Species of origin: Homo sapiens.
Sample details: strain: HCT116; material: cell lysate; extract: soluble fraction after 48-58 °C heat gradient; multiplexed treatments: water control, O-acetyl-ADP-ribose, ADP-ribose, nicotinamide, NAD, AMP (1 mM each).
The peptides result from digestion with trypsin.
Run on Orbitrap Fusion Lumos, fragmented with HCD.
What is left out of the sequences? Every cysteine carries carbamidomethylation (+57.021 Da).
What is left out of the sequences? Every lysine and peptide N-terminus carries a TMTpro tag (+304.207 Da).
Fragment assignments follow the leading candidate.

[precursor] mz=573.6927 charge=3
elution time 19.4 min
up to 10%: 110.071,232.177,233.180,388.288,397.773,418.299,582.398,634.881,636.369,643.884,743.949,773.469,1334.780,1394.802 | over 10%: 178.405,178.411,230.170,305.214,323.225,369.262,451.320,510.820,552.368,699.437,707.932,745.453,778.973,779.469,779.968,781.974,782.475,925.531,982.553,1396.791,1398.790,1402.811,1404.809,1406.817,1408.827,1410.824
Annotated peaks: 451.320 is y1 | 552.368 is y2 | 699.437 is y3 | 925.531 is y5 | 982.553 is y6 | 369.262 is b1++ | 397.773 is b2++ | 510.820 is b4++ | 634.881 is b6++ | 305.214 is whole tag
Proposed peptides:
1. KGPEFTK (very likely)
Modifications: only the fixed ones | Error: +0.8 ppm | Bond coverage: 5 of 6 | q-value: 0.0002 | Source protein: Regulation of nuclear pre-mRNA domain-containing protein 1A (RPRD1A, Q96P16)